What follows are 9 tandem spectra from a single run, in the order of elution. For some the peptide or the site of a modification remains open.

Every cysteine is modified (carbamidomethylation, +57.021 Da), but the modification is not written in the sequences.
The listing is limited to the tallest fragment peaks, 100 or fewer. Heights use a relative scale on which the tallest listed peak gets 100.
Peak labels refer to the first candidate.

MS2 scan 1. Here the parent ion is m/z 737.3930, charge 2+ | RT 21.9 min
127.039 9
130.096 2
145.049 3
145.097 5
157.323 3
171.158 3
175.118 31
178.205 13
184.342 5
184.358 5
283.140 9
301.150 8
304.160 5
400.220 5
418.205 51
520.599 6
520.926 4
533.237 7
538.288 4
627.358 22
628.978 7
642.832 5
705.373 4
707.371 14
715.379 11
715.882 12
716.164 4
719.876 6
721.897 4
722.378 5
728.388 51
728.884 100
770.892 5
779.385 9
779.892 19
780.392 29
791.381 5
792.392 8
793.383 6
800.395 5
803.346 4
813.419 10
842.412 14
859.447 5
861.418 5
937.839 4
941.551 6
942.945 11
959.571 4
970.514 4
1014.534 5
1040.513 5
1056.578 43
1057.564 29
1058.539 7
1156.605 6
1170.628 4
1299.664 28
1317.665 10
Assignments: 175.118 y1; 304.160 y2; 418.205 y3; 533.237 y4; 859.447 y7; 301.150 b3; 400.220 b4; 941.551 b9; 1056.578 b10; 1170.628 b11; 1299.664 b12; 842.412 y7-NH3; 970.514 y8-NH3; 1156.605 y10-NH3; 642.832 y11-NH3++; 283.140 b3-H2O; 145.097 a2; 728.388 prec-H2O++; 728.884 prec-NH3++
Matches: {"ATQVSKGIRDNER": 0.99}
Intensity explained: 54%
Observed mass: 1472.771 Da
Order not shown by the fragments: A1-Q3, S5-K6, G7-R9

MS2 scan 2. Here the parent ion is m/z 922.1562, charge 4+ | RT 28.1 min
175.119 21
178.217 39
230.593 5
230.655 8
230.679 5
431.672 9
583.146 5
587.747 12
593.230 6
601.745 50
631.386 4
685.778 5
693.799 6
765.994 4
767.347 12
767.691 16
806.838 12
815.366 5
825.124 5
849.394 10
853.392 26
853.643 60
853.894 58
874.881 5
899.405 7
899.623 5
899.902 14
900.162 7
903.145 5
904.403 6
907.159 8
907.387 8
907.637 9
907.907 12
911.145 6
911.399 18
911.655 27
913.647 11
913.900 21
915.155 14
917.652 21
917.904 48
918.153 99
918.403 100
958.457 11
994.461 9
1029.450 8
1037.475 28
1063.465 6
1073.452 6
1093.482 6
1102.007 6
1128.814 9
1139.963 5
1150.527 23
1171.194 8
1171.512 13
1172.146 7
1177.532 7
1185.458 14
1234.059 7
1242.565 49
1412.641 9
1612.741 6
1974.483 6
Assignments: 175.119 y1; 815.366 y12++; 907.907 y14++; 958.457 y15++; 1037.475 y17++; 1102.007 y18++; 1150.527 y19++; 767.347 y19+++; 1242.565 y21++; 1412.641 y25++; 853.392 y29++++; 431.672 b6++; 1073.452 b9; 601.745 b10++; 806.838 b14++; 1612.741 y12-NH3; 899.405 y14-NH3++; 1093.482 y18-NH3++; 1234.059 y21-NH3++; 1185.458 b10-NH3; 593.230 b10-NH3++; 917.652 prec-H2O++++; 917.904 prec-NH3++++; 853.643 y29++++ 13C; 853.894 y29++++ 13C2; 899.902 y14-NH3++ 13C; 918.153 prec-NH3++++ 13C; 918.403 prec-NH3++++ 13C2
Matches: {"CDNCRRPGGEPSPEGTTGQSYNQYSQRYHQR": 0.90}
Intensity explained: 67%
Source protein: Fibronectin (FN1, G7N8U7)
Observed mass: 3684.596 Da
Order not shown by the fragments: C1-D2, N3-R6, P7-G9, P11-S12, G15-T16, G18-Q19, S20-Q30

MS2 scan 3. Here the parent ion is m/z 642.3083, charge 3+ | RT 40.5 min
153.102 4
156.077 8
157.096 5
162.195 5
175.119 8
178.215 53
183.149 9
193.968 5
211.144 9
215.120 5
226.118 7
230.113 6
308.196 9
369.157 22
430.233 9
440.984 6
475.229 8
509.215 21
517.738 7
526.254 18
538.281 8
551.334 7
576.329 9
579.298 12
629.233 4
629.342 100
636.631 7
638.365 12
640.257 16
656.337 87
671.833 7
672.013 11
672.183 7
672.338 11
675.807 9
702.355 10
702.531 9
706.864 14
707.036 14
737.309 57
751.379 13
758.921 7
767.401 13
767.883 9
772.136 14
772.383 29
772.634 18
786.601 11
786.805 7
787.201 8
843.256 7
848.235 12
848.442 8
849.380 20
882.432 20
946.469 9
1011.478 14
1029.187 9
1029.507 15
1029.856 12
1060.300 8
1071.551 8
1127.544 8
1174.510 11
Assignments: 175.119 y1; 551.334 y4; 638.365 y5; 767.401 y6; 882.432 y7; 1011.478 y8; 849.380 y13++; 751.379 b6; 211.144 b2-NH3; 636.631 prec-NH3+++
Matches: {"KVMYTQYEDESFTKR": 0.90}
Intensity explained: 13%
Observed mass: 1923.903 Da
Order not shown by the fragments: K1-V2, M3-Q6, F12-K14

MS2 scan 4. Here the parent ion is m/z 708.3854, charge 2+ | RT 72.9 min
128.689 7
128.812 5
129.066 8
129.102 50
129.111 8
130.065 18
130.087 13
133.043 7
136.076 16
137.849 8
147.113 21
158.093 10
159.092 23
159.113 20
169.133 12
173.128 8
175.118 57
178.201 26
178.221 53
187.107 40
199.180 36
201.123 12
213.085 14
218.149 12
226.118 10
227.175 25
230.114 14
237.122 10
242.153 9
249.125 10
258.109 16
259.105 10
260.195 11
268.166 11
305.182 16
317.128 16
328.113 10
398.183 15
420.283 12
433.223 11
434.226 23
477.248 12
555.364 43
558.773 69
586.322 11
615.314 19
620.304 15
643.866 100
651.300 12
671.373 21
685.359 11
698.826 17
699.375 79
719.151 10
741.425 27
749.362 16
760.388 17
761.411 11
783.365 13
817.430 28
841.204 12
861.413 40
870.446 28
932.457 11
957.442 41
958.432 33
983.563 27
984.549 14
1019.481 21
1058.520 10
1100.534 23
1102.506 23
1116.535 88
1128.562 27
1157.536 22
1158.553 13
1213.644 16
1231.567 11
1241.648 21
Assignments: 175.118 y1; 555.364 y5; 741.425 y7; 983.563 y9; 643.866 y11++; 433.223 b3; 861.413 b7; 1128.562 b10; 1241.648 b11; 158.093 y1-NH3; 259.105 b2-H2O; 249.125 a2; 699.375 prec-H2O++; 268.166 internal-PVA
Matches: {"EFRLEGEPVALR": 0.98}
Intensity explained: 27%
Observed mass: 1414.756 Da
Order not shown by the fragments: F2-R3, L4-E5, G6-E7, P8-A10

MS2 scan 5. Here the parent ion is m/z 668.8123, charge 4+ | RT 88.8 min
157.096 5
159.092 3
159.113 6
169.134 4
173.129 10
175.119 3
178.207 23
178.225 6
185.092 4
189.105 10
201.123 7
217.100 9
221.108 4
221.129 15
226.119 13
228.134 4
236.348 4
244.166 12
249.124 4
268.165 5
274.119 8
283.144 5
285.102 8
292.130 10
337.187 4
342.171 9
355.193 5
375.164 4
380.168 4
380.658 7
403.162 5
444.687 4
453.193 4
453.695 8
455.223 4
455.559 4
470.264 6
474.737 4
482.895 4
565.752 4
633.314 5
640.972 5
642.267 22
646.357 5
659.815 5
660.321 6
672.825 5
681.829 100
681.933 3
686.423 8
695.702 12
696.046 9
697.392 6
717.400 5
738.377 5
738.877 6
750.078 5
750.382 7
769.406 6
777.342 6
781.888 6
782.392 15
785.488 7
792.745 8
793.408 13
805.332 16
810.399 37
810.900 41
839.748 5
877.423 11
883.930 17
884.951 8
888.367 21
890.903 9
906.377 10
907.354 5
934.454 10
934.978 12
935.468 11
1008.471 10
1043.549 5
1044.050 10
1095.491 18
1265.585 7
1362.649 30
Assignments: 646.357 y5; 717.400 y6; 877.423 y7; 1008.471 y8; 1095.491 y9; 1265.585 y11; 633.314 y11++; 1362.649 y12; 681.829 y12++; 738.377 y13++; 781.888 y14++; 810.399 y15++; 883.930 y16++; 934.454 y17++; 285.102 b2; 642.267 b6; 805.332 b7; 403.162 b7++; 906.377 b8; 453.695 b8++; 672.825 y12-H2O++; 453.193 b4-H2O; 888.367 b8-H2O; 444.687 b8-H2O++; 173.129 internal-SL-CO; 201.123 internal-SL; 221.129 internal-TF-CO; 249.124 internal-TF; 268.165 internal-LPG; 274.119 internal-FGS-H2O; 292.130 internal-FGS; 738.877 y13++ 13C; 810.900 y15++ 13C
Matches: {"M(ox)HSVNGYTFGSLPGLSMCAEDRVK": 0.99}
Intensity explained: 57%
Observed mass: 2671.220 Da
Order not shown by the fragments: M1-H2, S3-G6, G14-L15, E20-K24

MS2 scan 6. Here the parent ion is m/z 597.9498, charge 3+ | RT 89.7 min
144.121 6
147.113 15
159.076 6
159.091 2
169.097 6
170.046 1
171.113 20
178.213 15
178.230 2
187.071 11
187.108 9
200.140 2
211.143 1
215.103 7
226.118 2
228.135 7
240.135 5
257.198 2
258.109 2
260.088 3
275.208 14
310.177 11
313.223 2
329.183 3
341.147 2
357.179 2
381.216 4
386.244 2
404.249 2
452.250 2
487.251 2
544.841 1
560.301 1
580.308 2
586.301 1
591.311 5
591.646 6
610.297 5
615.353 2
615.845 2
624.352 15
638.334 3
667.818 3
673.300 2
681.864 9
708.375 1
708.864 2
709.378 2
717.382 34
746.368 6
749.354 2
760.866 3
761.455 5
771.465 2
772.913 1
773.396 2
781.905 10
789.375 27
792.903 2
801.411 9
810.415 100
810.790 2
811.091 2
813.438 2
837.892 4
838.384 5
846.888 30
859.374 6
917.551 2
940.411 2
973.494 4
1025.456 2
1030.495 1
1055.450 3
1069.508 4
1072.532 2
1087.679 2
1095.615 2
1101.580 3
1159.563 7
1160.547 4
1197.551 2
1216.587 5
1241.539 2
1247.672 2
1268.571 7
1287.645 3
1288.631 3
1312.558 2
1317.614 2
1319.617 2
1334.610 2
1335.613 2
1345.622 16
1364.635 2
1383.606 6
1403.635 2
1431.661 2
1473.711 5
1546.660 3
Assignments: 147.113 y1; 310.177 y2; 381.216 y3; 452.250 y4; 638.334 y5; 1072.532 y8; 610.297 y9++; 1334.610 y10; 667.818 y10++; 760.866 y12++; 789.375 y13++; 846.888 y14++; 215.103 b2; 1317.614 y10-NH3; 837.892 y14-H2O++; 838.384 y14-NH3++; 341.147 b4-H2O; 187.108 a2; 260.088 internal-DGS; 159.091 imm(W); 1335.613 y10 13C
Matches: {"VDGSVDFYRDWAAYK": 0.99}
Intensity explained: 24%
Observed mass: 1790.828 Da
Order not shown by the fragments: S4-V5, Y8-D10

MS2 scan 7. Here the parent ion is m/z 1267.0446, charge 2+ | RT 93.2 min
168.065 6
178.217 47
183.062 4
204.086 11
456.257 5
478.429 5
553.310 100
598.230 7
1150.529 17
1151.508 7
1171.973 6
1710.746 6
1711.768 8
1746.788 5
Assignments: 456.257 y4; 553.310 y5; 1150.529 y10; 1710.746 y15; 598.230 internal-PCPQD
Matches: {"MSTGMDSLASTDWPCPQDPPPSR": 0.60}
Observed mass: 2532.075 Da

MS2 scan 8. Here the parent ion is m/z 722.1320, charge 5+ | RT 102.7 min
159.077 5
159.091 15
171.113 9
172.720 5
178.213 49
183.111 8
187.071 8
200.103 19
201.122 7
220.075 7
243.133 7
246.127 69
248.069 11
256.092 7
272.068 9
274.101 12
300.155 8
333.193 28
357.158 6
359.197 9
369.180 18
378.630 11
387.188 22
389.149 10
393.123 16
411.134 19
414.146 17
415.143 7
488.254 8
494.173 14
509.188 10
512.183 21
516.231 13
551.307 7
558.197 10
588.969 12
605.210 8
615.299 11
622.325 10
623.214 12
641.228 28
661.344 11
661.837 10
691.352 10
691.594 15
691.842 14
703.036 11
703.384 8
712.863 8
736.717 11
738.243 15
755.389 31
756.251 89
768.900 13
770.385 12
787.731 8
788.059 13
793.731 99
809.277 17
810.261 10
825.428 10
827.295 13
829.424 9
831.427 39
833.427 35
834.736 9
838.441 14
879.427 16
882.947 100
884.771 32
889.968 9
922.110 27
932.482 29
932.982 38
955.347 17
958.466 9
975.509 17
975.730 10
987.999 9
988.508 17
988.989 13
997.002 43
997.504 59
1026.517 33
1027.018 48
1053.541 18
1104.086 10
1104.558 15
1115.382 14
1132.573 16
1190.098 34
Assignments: 333.193 y2; 551.307 y4; 838.441 y7; 975.509 y8; 488.254 y8++; 1104.558 y9; 770.385 y12++; 882.947 y14++; 588.969 y14+++; 932.482 y15++; 997.002 y16++; 1053.541 y17++; 1104.086 y18++; 1132.573 y19++; 755.389 y19+++; 1190.098 y20++; 793.731 y20+++; 831.427 y21+++; 884.771 y22+++; 248.069 b2; 411.134 b3; 512.183 b4; 641.228 b5; 756.251 b6; 827.295 b7; 955.347 b8; 1115.382 b9; 958.466 y8-NH3; 825.428 y13-H2O++; 987.999 y16-H2O++; 988.508 y16-NH3++; 393.123 b3-H2O; 494.173 b4-H2O; 623.214 b5-H2O; 738.243 b6-H2O; 809.277 b7-H2O; 220.075 a2; 159.077 internal-GT; 183.111 internal-SL-H2O; 187.071 internal-DA; 200.103 internal-AQ; 201.122 internal-SL; 243.133 internal-IE; 387.188 internal-IDGT; 389.149 internal-CID; 509.188 internal-YTED; 159.091 imm(W); 932.982 y15++ 13C; 997.504 y16++ 13C
Matches: {"CSYTEDAQCIDGTIEVPKCFKEHSSLAFWK": 0.99}
Intensity explained: 64%
Observed mass: 3605.624 Da
Order not shown by the fragments: C1-S2, P17-K18, C19-K21, S24-L26, A27-F28, W29-K30

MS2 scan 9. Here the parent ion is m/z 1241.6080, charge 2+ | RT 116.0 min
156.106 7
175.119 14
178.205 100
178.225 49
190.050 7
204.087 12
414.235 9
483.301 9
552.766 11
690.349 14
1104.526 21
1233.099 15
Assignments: 175.119 y1; 690.349 y6; 1104.526 y9; 414.235 b4; 1233.099 prec-NH3++
Matches: {"VLNSIFFELEADEREPTESTR": 0.60}
Observed mass: 2481.201 Da

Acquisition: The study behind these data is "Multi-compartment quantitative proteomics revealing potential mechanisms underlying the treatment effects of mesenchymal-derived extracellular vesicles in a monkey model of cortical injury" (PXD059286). Sample origin: Macaca mulatta. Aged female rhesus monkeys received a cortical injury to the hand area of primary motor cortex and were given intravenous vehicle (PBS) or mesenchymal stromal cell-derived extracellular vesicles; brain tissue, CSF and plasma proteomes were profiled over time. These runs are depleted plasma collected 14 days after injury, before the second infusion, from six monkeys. Recorded for this sample: material: depleted plasma; health: cortical injury of primary motor cortex; time: 14 days after injury (before second infusion). Protease: trypsin. Mass spectrometer: Orbitrap Fusion Lumos. Fragmentation method: HCD.